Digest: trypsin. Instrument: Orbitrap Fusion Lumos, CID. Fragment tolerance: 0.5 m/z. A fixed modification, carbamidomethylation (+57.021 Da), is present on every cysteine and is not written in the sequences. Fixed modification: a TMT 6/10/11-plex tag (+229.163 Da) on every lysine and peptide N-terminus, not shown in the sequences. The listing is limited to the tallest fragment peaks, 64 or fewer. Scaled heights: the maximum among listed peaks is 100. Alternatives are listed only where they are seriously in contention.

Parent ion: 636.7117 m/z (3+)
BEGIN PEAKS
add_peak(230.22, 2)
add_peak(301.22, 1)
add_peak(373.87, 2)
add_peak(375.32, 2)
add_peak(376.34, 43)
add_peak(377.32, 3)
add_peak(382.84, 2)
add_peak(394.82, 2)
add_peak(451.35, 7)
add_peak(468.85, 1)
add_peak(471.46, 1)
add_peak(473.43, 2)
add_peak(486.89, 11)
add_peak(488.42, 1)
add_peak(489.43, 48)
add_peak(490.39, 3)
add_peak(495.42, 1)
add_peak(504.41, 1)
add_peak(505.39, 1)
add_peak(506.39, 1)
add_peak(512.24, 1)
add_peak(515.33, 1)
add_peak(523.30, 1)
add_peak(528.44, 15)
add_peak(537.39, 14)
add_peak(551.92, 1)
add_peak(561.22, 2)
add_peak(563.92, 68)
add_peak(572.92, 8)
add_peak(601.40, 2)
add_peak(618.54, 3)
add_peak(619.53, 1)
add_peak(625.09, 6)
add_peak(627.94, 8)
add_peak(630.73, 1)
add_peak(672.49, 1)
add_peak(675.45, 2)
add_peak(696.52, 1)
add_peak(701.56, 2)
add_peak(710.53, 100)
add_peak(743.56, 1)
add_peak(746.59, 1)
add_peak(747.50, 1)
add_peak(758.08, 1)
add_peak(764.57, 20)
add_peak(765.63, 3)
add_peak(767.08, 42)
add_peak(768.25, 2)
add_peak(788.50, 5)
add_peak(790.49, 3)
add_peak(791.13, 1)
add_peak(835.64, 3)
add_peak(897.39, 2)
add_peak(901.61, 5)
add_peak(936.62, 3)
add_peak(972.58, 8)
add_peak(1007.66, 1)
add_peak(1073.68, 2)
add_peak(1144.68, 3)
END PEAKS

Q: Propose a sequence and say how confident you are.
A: STEQILATAQFLK
Confidence: 99%
Alternatives: -

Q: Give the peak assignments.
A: y1 at 376.34, y1 isotope at 377.32, y4++ at 382.84, b6++ at 451.35, b7++ at 486.89, y2 at 489.43, y2 isotope at 490.39, b8-H2O++ at 528.44, b8++ at 537.39, b9-H2O++ at 563.92, b9++ at 572.92, y3-H2O at 618.54, y3-H2O isotope at 619.53, b10-H2O++ at 627.94, b11-H2O++ at 701.56, b11++ at 710.53, y4 at 764.57, y4 isotope at 765.63, b12++ at 767.08, b5 at 788.50, y5 at 835.64, b6 at 901.61, y6 at 936.62, b7 at 972.58, b8 at 1073.68, b9 at 1144.68

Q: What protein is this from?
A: Zinc finger and BTB domain-containing protein 24 (ZBTB24, O43167), residues 105 to 117.